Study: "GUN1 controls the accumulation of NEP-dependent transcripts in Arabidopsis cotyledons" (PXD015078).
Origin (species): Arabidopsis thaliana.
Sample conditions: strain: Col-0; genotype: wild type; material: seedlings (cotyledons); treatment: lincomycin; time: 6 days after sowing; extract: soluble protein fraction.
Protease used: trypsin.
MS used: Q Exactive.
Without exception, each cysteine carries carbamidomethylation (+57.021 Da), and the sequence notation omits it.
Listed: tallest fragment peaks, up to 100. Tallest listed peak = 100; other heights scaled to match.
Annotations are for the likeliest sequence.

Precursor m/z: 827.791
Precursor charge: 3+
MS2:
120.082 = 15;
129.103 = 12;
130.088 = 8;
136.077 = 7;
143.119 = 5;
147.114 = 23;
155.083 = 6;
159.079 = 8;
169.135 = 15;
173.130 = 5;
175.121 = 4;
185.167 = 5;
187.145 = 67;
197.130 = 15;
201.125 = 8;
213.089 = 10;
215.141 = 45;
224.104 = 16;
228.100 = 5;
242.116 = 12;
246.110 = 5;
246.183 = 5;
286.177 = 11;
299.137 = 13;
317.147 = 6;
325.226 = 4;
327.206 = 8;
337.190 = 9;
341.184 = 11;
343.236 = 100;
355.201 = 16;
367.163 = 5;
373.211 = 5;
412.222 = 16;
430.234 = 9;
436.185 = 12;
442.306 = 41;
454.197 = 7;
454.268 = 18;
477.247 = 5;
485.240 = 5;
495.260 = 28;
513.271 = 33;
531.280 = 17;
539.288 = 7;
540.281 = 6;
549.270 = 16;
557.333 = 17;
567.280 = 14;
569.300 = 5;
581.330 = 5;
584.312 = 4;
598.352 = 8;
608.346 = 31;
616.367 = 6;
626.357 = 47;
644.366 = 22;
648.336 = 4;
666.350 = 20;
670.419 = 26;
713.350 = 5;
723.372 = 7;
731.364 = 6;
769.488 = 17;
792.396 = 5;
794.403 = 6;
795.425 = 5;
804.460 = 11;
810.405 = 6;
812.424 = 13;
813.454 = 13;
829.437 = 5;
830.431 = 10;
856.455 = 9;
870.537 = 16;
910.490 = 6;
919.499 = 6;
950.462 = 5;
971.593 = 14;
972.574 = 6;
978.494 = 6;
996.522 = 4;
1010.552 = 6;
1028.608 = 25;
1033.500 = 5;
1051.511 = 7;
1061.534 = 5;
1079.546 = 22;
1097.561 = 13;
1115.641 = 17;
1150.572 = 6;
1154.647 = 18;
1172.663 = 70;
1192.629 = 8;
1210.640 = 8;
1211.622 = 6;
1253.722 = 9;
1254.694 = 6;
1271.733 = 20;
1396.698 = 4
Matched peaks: 129.103 (y1-H2O) | 130.088 (y1-NH3) | 147.114 (y1) | 155.083 (internal-PG) | 159.079 (internal-AS) | 173.130 (internal-SL-CO) | 187.145 (a2) | 197.130 (b2-H2O) | 201.125 (internal-SL) | 213.089 (internal-PD) | 215.141 (b2) | 224.104 (internal-PGS-H2O) | 228.100 (internal-SGT-H2O) | 242.116 (internal-PGS) | 246.110 (internal-SGT) | 246.183 (y2) | 286.177 (b3) | 317.147 (internal-ASGT) | 325.226 (y3-H2O) | 343.236 (y3) | 355.201 (b4-H2O) | 367.163 (internal-PDPG) | 373.211 (b4) | 412.222 (b5-H2O) | 430.234 (b5) | 442.306 (y4) | 454.197 (internal-PDPGS) | 454.268 (internal-PGSLV) | 513.271 (b6-H2O) | 531.280 (b6) | 557.333 (y5) | 567.280 (internal-PDPGSL) | 616.367 (a7) | 626.357 (b7-H2O) | 644.366 (b7) | 670.419 (y6) | 769.488 (y7) | 804.460 (y17-H2O++) | 856.455 (b9) | 870.537 (y8) | 919.499 (y19++) | 971.593 (y9) | 1028.608 (y10) | 1079.546 (b12-H2O) | 1097.561 (b12) | 1115.641 (y11) | 1154.647 (y12-H2O) | 1172.663 (y12) | 1192.629 (b13-H2O) | 1210.640 (b13) | 1253.722 (y13-H2O) | 1254.694 (y13-NH3) | 1271.733 (y13)
Interpretation: TIASGTIPDPGSLVGSGTTVLDVPVK (near certain, 99%)
Share of listed intensity explained: 71%; Bonds covered: 21 of 25; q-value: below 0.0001; Observed mass: 2480.351 Da; Residues the ladder does not order: T1-I2, P8-D9, P10-S12